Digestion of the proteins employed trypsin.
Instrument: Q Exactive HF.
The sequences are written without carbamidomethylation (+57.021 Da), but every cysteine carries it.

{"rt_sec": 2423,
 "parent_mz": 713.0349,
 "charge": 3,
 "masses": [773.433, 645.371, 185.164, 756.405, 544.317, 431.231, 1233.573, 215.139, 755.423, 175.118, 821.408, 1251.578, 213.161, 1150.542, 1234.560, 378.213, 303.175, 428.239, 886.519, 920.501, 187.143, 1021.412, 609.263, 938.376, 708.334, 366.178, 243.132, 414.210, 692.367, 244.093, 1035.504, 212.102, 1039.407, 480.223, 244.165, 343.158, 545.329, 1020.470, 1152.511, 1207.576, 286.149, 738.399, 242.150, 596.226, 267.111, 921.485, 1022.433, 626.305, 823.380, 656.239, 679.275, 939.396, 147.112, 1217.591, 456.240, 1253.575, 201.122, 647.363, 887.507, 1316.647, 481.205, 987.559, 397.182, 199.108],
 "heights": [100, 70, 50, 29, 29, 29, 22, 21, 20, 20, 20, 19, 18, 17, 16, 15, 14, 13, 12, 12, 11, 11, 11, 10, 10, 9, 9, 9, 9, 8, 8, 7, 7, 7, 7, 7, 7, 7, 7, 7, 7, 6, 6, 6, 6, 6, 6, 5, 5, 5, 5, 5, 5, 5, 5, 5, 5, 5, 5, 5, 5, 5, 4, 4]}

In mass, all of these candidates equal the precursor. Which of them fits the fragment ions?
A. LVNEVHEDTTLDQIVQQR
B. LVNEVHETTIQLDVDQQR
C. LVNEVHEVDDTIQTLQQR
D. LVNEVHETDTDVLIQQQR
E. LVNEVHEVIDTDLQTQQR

C; LVNEVHEVDDTIQTLQQR. Compare the matched b and y ions: 8 for A, 7 for B, 18 for C, 8 for D and 10 for E.

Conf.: 99%
Annotation: y1 = 175.118, y2 = 303.175, y3 = 431.231, y4 = 544.317, y5 = 645.371, y6 = 773.433, y7 = 886.519, y8 = 987.559, y10 = 1217.591, b2 = 213.161, b4 = 456.240, b6 = 692.367, b7 = 821.408, b8 = 920.501, b9 = 1035.504, b10 = 1150.542, b11 = 1251.578, b11^2+ = 626.305, y2-NH3 = 286.149, y3-NH3 = 414.210, y6-H2O = 755.423, y6-NH3 = 756.405, y6-H2O^2+ = 378.213, b11-H2O = 1233.573, b11-NH3 = 1234.560, a2 = 185.164, internal-TI-CO = 187.143, internal-TI = 215.139, internal-IQ = 242.150, internal-NE = 244.093, internal-VNE = 343.158, internal-EVH = 366.178, internal-HEVD = 481.205